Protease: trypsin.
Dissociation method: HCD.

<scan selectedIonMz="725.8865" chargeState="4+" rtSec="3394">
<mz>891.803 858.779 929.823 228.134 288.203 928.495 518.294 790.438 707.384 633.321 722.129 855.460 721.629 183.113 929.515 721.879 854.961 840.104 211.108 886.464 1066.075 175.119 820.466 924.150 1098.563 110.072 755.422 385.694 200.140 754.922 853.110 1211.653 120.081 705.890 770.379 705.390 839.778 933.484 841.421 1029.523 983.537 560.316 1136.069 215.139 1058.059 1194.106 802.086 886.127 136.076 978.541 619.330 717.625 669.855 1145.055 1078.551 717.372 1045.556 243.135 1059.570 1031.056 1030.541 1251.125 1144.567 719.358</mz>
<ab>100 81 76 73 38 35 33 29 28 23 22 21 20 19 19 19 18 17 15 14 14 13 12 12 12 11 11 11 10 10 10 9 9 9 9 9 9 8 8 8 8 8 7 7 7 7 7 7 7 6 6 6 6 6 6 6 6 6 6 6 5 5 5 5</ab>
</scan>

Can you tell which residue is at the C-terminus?
Arginine, symbol R.

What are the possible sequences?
{"LNVGNERYVFEAVIRWIAHDTEIR": 0.99}

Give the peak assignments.
  110.072 immonium H
  120.081 immonium F
  136.076 immonium Y
  175.119 y1
  200.140 a2
  211.108 b2-17
  215.139 internal EI-28
  228.134 b2
  243.135 internal EI
  288.203 y2
  385.694 y6(2+)
  518.294 y4
  619.330 y15(3+)
  633.321 y5
  705.390 y11(2+)
  705.890 y11(2+) iso1
  721.629 precursor-17(4+)
  721.879 precursor-17(4+) iso1
  722.129 precursor-17(4+) iso2
  754.922 y12(2+)
  755.422 y12(2+) iso1
  770.379 y6
  790.438 y13(2+)
  839.778 y20(3+)
  841.421 y7
  854.961 y14(2+)
  855.460 y14(2+) iso1
  858.779 y21(3+)
  891.803 y22(3+)
  928.495 y15(2+)
  929.823 y23(3+)
  1059.570 y17(2+)
  1066.075 b18(2+)

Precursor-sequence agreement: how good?
With a calculated m/z of 725.8846, the error comes to +2.6 ppm.